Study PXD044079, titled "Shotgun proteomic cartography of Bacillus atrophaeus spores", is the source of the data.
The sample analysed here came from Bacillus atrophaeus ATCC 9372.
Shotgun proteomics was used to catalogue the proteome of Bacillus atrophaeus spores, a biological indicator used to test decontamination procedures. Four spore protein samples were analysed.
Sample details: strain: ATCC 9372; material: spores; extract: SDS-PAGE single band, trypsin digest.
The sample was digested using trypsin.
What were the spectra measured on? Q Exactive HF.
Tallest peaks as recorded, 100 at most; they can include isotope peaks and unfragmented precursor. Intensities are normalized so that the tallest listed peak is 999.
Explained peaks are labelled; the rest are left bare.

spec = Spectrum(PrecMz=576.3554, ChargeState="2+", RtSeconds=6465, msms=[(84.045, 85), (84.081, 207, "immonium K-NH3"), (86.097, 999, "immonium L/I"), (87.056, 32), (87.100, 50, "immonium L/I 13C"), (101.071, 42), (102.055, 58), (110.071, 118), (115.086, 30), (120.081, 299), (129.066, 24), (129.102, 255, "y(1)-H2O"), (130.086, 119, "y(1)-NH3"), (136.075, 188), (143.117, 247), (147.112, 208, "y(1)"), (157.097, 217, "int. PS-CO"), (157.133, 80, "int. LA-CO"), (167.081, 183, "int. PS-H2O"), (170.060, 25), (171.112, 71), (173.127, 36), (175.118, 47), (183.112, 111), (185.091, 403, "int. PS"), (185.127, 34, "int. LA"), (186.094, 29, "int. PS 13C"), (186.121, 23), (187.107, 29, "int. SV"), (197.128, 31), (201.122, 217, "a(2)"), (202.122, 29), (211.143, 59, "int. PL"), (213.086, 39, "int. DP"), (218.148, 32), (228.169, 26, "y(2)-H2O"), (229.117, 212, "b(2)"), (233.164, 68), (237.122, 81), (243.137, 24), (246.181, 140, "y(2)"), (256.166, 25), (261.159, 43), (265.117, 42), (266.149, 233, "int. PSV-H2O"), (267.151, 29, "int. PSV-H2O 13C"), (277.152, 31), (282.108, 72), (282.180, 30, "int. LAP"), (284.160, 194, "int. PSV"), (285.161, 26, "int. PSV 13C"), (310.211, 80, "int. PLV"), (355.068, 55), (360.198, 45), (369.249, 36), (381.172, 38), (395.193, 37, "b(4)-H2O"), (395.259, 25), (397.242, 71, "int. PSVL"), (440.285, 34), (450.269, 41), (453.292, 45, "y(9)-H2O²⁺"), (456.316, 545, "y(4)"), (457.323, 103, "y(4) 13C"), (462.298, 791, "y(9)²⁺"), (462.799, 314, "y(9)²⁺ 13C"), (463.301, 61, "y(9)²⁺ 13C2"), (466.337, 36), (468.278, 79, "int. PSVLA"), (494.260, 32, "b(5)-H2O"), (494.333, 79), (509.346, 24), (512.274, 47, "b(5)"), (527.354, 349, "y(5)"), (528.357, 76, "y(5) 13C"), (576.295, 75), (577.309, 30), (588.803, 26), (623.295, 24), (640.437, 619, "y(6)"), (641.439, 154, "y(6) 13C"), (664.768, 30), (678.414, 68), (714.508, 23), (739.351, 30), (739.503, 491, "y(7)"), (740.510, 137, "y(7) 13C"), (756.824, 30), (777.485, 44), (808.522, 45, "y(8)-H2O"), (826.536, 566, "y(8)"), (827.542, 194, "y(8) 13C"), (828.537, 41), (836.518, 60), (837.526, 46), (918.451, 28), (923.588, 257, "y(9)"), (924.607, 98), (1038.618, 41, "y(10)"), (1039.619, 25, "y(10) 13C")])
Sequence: IDPSVLAPLVK (firm, 99%)
Modifications: none
From protein: inositol-phosphate phosphatase (BATR1942_05110, A0ABM5LVY5)
Position in protein: 169-179
Taxon: Bacillus atrophaeus
Precursor neutral mass: 1150.696 Da
Stretches of unproven order: P8-L9